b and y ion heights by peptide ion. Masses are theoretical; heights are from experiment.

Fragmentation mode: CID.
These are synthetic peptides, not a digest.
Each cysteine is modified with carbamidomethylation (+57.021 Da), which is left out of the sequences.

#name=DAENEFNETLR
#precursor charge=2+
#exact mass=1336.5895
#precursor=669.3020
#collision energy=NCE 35
m/z	intensité [%]	attribution
288.20	12.00	y2+
316.11	11.00	b3+
389.25	35.01	y3+
390.21	4.00	y6++
430.16	8.00	b4+
454.73	1.00	y7++
511.75	4.00	y8++
518.29	27.00	y4+
559.20	47.00	b5+
576.27	34.01	y9++
611.79	5.00	y10++
632.34	52.98	y5+
706.27	16.00	b6+
779.40	100.00	y6+
820.31	8.00	b7+
908.45	31.01	y7+
949.35	15.00	b8+
1022.49	50.00	y8+
1050.40	6.00	b9+
1151.53	4.00	y9+
1163.49	9.00	b10+
$$$$

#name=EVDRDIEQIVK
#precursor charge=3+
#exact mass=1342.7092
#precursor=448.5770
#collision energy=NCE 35
m/z	intensité [%]	attribution
147.11	9.72	y1+
244.17	2.78	y4++
246.18	12.50	y2+
308.69	11.11	y5++
359.27	6.95	y3+
365.23	4.17	y6++
487.32	26.39	y4+
500.79	2.78	y8++
549.77	1.39	b9++
558.31	5.55	y9++
599.31	8.33	b10++
616.37	100.00	y5+
$$$$

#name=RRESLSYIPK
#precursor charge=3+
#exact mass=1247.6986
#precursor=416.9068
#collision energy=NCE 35
m/z	intensité [%]	attribution
244.17	12.00	y2+
365.20	2.00	b6++
446.74	36.01	b7++
503.28	100.00	b8++
551.80	2.00	b9++
607.34	1.00	y5+
892.46	2.00	b7+
$$$$

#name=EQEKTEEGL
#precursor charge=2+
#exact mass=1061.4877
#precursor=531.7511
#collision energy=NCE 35
m/z	intensité [%]	attribution
189.12	66.65	y2+
258.11	15.55	b2+
318.17	44.43	y3+
373.17	6.67	b6++
387.15	6.67	b3+
403.20	6.67	y7++
437.69	11.11	b7++
447.21	22.22	y4+
466.20	20.00	b8++
467.23	22.22	y8++
515.25	26.66	b4+
548.26	97.75	y5+
616.29	8.89	b5+
676.35	100.00	y6+
745.34	13.33	b6+
805.39	57.76	y7+
874.38	8.89	b7+
931.40	8.89	b8+
933.45	2.22	y8+
$$$$

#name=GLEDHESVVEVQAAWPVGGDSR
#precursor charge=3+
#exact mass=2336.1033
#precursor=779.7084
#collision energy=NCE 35
m/z	intensité [%]	attribution
262.15	2.00	y2+
344.17	4.00	y7++
434.20	2.00	y4+
437.21	9.00	y8++
491.22	8.00	y5+
508.25	2.00	y10++
548.25	4.00	b10++
572.28	2.00	y11++
590.29	4.00	y6+
597.79	7.00	b11++
621.81	4.00	y12++
661.81	7.00	b12++
681.28	3.00	b6+
686.34	4.00	y13++
687.34	89.01	y7+
697.33	39.99	b13++
732.85	72.02	b14++
735.87	3.00	y14++
768.32	10.00	b7+
825.89	100.00	b15++
867.38	3.00	b8+
873.42	49.00	y8+
874.42	24.00	b16++
893.44	1.00	y17++
923.95	13.00	b17++
944.46	18.99	y9+
952.46	4.00	b18++
961.97	1.00	y18++
966.45	3.00	b9+
980.97	3.00	b19++
1015.50	7.00	y10+
1019.48	2.00	y19++
1038.49	6.00	b20++
1082.00	2.00	b21++
1095.50	5.00	b10+
1143.55	3.00	y11+
1194.56	2.00	b11+
1322.62	2.00	b12+
1464.70	3.00	b14+
1650.78	2.00	b15+
$$$$